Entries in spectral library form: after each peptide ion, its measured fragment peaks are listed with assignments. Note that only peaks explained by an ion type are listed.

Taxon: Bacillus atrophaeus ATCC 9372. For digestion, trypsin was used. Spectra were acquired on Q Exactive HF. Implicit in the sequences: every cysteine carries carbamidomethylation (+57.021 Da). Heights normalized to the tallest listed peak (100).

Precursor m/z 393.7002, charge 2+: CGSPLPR
60.045 <24%> S immonium;
70.066 <17%> P immonium;
86.097 <100%> L/I immonium;
133.043 <25%> a1;
175.119 <28%> y1;
218.059 <32%> b2;
272.170 <31%> y2;
305.091 <22%> b3;
482.303 <79%> y4
Reliability: highly likely, 95%

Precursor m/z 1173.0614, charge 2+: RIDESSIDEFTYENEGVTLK
260.196 <20%> y2;
361.244 <63%> y3;
385.219 <58%> b3;
514.263 <17%> b4;
517.335 <39%> y5;
760.418 <43%> y7;
801.409 <21%> b7;
889.454 <23%> y8;
916.441 <100%> b8;
1045.480 <45%> b9;
1153.557 <21%> y10;
1164.052 <29%> precursor-H2O(2+);
1164.557 <97%> precursor-NH3(2+);
1192.533 <50%> b10;
1293.590 <41%> b11;
1300.647 <19%> y11;
1429.676 <45%> y12;
1456.656 <23%> b12;
1585.689 <45%> b13;
1699.753 <19%> b14;
1828.801 <18%> b15;
1960.890 <21%> y17;
1984.848 <33%> b17
Reliability: almost certain, 99%